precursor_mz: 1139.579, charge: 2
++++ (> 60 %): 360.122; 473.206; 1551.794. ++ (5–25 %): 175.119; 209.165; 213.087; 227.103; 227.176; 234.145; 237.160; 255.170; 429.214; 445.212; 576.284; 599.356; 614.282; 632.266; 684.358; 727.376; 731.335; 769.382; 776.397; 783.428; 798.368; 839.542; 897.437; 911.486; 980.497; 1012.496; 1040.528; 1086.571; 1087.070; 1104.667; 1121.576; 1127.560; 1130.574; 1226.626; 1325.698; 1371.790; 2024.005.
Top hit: (+42.01)-LVPDM(+15.99)IPEVVSEQVSSYLSK
Estimated confidence: moderate
Neutral mass: 2277.143 Da
Matched peaks:
234.145 → y2
684.358 → y6
783.428 → y7
911.486 → y8
1040.528 → y9
1127.560 → y10
1226.626 → y11
1325.698 → y12
1551.794 → y14
776.397 → y14++
2024.005 → y18
1012.496 → y18++
255.170 → b2
614.282 → b5
727.376 → b6
980.497 → y18-CH4SO++
237.160 → b2-H2O
227.176 → a2
1130.574 → prec-H2O++
213.087 → internal-PD
227.103 → internal-PE
360.122 → internal-PDM(+15.99)
473.206 → internal-PDM(+15.99)I

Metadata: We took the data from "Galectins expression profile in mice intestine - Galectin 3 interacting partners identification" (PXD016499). The biological source of the sample is Mus musculus. Conditions of this sample: strain: C57BL/6; material: jejunum enterocytes. Digestion enzyme: trypsin. The fragments were produced by HCD.